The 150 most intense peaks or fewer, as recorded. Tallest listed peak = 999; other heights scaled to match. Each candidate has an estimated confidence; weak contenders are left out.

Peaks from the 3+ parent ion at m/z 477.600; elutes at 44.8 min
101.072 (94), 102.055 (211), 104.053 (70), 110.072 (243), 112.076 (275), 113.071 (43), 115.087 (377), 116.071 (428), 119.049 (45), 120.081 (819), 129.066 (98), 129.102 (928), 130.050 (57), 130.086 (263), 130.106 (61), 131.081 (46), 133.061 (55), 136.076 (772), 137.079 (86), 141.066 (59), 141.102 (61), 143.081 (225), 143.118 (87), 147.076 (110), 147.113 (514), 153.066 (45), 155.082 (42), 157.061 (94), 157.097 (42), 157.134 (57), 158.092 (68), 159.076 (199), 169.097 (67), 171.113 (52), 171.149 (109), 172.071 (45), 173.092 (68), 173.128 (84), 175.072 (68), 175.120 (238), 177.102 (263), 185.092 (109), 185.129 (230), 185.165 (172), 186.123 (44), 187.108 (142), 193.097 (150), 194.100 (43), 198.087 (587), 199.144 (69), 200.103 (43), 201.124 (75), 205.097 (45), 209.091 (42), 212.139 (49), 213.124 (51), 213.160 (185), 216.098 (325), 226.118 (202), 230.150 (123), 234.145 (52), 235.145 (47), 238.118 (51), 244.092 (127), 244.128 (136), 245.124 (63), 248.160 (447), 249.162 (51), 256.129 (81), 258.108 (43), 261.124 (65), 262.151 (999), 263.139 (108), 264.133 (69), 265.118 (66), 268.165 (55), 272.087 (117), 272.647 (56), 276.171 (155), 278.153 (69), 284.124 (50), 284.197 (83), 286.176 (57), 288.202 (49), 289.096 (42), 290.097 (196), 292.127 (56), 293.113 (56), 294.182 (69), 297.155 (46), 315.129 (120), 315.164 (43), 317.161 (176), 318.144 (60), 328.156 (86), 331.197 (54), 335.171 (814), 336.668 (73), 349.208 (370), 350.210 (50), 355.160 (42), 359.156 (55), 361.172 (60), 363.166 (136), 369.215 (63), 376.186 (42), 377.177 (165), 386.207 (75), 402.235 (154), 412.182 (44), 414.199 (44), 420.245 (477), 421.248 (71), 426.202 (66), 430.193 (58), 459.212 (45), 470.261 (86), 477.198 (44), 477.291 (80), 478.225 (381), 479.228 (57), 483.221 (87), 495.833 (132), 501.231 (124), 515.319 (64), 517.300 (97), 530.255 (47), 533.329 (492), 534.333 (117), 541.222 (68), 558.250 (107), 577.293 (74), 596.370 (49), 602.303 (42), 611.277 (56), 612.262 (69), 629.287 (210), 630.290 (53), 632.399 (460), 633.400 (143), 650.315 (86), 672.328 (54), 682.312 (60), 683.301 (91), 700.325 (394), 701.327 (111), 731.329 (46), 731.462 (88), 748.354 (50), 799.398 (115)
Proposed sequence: AADKDQAVVLATTK
Reliability: 99%
Competing matches: nothing close
Modifications: none; Formula: C61H107N17O22; Share of listed intensity explained: 38%; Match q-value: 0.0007; Protein: Large ribosomal subunit protein eL28z (RPL28A, O82204); Protein's organism: Arabidopsis thaliana; Cleavage: one end was not made by the enzyme
Ions assigned:
y1-H2O	129.102
y1	147.113
y5	533.329
y4	420.245
y6	632.399
y2	248.160
y2-NH3 2+	116.071
b7	700.325
a2	115.087
y3	349.208
y1-NH3	130.086
b2	143.081
b6	629.287
y4-H2O	402.235
y6 isotope	633.400
b5	501.231
y2-H2O	230.150
int(DQA)	315.129
y5 isotope	534.333
b8	799.398
b7 isotope	701.327
b4-NH3 2+	185.092
Q immonium	101.072
b7-NH3	683.301
y7	731.462
b5-H2O	483.221
int(VLA)	284.197
b4	386.207
y4 isotope	421.248
b6-NH3	612.262
y5-H2O	515.319
y1-H2O isotope	130.106
b7-H2O	682.312
int(ADKD)	430.193
int(LAT)	286.176
b6-H2O	611.277
int(LAT-H2O)	268.165
int(DKD)	359.156
y3-H2O	331.197
a7	672.328
b6 isotope	630.290
y2 isotope	249.162
y3 isotope	350.210
int(DQAV)	414.199
int(ADK)	315.164
b3	258.108

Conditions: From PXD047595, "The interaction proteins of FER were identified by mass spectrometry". The material is from Arabidopsis thaliana. Sample details: genotype: FER-GFP transgenic; treatment: FER-GFP pull-down. The proteins underwent trypsin digestion. Mass spectrometer: Q Exactive Plus. Fragmentation method: HCD.